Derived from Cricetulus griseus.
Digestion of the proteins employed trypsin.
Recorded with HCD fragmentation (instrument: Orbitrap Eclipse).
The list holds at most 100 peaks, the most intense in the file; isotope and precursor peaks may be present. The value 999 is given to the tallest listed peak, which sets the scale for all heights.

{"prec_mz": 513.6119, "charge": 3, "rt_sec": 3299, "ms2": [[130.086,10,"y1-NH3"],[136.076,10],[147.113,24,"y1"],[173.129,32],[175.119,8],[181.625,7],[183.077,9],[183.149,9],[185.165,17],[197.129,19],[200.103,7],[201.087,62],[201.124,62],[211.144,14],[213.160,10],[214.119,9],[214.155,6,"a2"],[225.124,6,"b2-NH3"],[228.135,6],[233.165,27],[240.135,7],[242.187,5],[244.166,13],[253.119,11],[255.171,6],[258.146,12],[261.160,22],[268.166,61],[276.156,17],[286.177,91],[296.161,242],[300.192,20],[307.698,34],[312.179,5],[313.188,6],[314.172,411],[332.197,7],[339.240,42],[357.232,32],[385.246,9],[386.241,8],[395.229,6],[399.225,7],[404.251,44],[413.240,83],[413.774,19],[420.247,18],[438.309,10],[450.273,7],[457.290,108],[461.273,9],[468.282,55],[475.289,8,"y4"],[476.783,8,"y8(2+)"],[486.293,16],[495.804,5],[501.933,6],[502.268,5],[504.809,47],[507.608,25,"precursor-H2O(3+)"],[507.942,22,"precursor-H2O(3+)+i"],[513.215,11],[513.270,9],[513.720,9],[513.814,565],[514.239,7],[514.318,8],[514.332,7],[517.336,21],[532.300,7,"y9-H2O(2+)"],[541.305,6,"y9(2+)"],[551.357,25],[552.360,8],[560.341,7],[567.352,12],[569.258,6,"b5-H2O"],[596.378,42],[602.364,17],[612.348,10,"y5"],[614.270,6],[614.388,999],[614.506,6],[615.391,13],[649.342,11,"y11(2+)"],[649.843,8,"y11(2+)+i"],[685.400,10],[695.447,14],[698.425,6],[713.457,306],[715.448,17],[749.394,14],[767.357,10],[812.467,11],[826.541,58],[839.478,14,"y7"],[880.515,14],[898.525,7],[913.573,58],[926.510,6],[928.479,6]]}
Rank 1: QLDTEINLHLNTK (strong, 90%)
PTMs: none; Matched intensity: 4%; Bonds covered: 7 of 12; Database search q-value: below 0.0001; Observed mass: 1537.814 Da; Residues whose order the peaks leave open: Q1-L2, D3-T4, N7-L8, L10-T12